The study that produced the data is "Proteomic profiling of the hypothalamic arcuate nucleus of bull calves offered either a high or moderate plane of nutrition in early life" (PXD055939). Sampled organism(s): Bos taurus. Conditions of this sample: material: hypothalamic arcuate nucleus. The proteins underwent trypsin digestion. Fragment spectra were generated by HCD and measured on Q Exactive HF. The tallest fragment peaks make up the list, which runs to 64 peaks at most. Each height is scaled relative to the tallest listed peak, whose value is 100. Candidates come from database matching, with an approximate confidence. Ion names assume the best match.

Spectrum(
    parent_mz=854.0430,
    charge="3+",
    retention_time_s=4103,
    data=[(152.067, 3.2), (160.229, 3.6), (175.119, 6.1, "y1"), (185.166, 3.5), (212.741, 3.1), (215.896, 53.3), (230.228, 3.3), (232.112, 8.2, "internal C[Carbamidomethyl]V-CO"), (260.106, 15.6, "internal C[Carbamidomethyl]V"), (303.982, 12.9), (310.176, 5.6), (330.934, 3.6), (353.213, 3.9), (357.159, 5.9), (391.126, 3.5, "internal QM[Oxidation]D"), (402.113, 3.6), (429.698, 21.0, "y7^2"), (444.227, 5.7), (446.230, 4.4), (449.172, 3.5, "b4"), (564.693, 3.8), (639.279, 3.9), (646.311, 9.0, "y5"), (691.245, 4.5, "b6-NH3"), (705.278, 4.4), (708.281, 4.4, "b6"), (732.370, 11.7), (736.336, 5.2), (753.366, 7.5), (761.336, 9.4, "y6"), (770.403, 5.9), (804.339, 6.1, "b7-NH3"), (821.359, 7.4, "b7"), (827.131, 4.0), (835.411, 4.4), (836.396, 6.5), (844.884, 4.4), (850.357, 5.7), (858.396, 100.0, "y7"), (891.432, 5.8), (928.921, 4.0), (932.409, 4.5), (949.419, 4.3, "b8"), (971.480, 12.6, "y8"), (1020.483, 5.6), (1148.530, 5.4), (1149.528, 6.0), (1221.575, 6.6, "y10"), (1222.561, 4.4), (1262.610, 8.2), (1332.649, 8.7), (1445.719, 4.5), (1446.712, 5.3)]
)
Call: NGNYC[Carbamidomethyl]VLQM[Oxidation]DQSYIPDENEVR
Confidence: 99%
Modifications: carbamidomethylation on C5 and oxidation on M9; Calculated monoisotopic mass: 2559.1006 Da; Mass error: +2.6 ppm; Explained intensity: 48%; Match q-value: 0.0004; Protein: Bifunctional purine biosynthesis protein ATIC (ATIC, Q0VCK0); Location: 359-379